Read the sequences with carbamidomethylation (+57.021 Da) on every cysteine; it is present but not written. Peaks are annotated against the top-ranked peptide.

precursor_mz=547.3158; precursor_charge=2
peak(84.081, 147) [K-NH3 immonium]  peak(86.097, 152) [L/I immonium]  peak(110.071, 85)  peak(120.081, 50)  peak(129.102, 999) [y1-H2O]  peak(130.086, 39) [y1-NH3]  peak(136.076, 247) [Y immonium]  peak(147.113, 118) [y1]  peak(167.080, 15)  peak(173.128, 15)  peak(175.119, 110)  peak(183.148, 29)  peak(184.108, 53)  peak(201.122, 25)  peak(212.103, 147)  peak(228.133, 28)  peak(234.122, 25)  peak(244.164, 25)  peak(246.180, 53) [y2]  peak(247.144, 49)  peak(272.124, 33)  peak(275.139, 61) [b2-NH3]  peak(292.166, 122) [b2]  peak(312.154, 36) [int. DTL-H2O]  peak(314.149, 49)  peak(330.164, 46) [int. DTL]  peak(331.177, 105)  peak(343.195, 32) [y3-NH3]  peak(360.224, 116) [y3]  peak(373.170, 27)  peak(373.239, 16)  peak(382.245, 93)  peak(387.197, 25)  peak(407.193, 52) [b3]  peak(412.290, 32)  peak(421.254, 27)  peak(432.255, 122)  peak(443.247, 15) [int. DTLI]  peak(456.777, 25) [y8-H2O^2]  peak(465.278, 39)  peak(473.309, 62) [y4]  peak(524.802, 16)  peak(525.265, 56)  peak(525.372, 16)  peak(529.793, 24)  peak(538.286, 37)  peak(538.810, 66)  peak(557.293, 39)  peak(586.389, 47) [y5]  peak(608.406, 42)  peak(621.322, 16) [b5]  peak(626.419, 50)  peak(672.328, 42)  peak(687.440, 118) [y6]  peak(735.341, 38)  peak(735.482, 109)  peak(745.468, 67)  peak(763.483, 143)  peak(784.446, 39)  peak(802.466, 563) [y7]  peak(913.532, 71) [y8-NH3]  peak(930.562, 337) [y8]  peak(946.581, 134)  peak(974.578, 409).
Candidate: YKDTLINVK 0.99
PTMs: none
Bond coverage: 8 of 8
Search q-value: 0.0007
Neutral mass: 1092.617 Da

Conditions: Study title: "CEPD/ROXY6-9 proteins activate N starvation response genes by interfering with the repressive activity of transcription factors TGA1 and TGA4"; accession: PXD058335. Material from Arabidopsis thaliana was analysed. Recorded for this sample: strain: Col-0; material: root; treatment: biotin 150 µM, 1 h; extract: streptavidin pull-down of biotinylated proteins. Protease for the digest: trypsin. What were the spectra measured on? Q Exactive HF. Note that fragments of known charge are reported as if singly charged.